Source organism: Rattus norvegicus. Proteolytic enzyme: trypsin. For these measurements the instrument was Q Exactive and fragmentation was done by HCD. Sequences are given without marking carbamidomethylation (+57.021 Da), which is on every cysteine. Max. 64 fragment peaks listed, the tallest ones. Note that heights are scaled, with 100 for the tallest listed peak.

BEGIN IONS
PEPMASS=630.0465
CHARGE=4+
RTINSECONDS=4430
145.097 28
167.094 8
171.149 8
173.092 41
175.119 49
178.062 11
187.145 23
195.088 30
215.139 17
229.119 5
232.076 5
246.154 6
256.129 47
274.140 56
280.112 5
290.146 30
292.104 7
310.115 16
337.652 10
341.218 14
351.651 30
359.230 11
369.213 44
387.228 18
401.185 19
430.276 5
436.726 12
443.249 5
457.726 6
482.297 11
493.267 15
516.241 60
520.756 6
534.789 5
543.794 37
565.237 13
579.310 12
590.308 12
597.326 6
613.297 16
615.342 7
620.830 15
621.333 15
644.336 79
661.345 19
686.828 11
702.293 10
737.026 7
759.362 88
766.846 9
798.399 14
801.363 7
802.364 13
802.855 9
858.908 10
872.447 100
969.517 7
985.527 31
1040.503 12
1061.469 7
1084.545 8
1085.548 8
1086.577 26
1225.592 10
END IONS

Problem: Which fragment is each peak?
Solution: 167.094 -> a2 | 175.119 -> y1 | 195.088 -> b2 | 246.154 -> y2 | 256.129 -> int(PSA) | 292.104 -> b3-H2O | 310.115 -> b3 | 351.651 -> b7 2+ | 401.185 -> b8 2+ | 430.276 -> y4 | 457.726 -> b9 2+ | 520.756 -> y10 2+ | 565.237 -> b6 | 590.308 -> y5 | 613.297 -> y13 2+ | 661.345 -> y6 | 686.828 -> y14 2+ | 702.293 -> b7 | 766.846 -> y15 2+ | 798.399 -> y7 | 801.363 -> b8 | 802.364 -> y16 2+ | 858.908 -> y17 2+ | 1040.503 -> y10 | 1225.592 -> y13

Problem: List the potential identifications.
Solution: GHDPSAHVLACFGGAGGQHACAIAR
Conf.: 99%
Runners-up: -

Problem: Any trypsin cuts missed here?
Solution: Zero missed sites.

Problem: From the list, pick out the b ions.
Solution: b2, b3, b6, b7, b8 and b9.

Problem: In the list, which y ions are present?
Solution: y1, y2, y4, y5, y6, y7, y10, y13, y14, y15, y16 and y17.